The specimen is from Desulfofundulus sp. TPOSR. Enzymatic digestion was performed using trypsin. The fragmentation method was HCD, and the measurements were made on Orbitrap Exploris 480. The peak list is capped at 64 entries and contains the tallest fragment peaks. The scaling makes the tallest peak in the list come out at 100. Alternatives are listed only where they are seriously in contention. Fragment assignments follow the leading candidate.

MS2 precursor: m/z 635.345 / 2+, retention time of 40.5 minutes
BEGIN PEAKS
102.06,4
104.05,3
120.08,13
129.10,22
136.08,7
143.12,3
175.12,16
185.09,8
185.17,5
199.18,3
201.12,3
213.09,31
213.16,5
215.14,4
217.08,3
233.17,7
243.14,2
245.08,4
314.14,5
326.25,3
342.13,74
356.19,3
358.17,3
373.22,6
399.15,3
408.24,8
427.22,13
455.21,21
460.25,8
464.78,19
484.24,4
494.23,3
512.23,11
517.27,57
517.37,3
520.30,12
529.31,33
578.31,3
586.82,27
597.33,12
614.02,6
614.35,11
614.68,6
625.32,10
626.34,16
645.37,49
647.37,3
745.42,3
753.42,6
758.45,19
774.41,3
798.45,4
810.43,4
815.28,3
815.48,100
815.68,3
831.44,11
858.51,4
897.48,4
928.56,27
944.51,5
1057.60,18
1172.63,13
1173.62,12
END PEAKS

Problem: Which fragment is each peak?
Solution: Imm-E 102.06, y1 175.12, internal-SP 185.09, y3-NH3 356.19, y3 373.22, y8 2+ 408.24, a4 427.22, b4 455.21, y4 460.25, a5 484.24, b5-H2O 494.23, b5 512.23, y5 517.27, y11-NH3 2+ 578.31, y11 2+ 586.82, a6 597.33, b6 625.32, precursor-H2O 2+ 626.34, y6 645.37, b7 753.42, y7 758.45, y8-NH3 798.45, b8 810.43, y8 815.48, b9 897.48, y11 1172.63

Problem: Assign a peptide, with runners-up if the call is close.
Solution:
- PEEVGLKGSPTR [0.99]

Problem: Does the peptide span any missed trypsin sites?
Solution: missed=1; after K7.